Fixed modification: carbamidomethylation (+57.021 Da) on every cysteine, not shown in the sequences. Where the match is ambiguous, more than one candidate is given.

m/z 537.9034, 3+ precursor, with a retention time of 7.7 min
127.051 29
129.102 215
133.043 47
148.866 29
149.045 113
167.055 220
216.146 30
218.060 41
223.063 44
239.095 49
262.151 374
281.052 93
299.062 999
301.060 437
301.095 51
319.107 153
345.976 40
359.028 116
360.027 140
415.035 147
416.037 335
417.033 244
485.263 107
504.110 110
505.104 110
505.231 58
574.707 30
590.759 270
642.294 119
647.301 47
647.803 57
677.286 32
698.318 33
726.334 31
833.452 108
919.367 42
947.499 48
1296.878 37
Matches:
* CGTLGENTHHQDSR, secure, 99%
Elemental formula: C62H98N24O25S
Theoretical neutral mass: 1610.6856 Da
Precursor error: +1.7 ppm
Explained intensity: 23%
Cleavages seen: 6 of 13
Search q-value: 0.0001
Fragment matches: y2 262.151 | y5 642.294 | y10++ 590.759 | y11++ 647.301 | y13++ 726.334 | b2 218.060 | b3 319.107 | b3-H2O 301.095 | a1 133.043 | y11++ isotope 647.803

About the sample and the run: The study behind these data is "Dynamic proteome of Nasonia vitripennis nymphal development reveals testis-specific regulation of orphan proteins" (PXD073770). Sample organism: Nasonia vitripennis. Proteolysis was carried out with trypsin. Instrument | Q Exactive HF.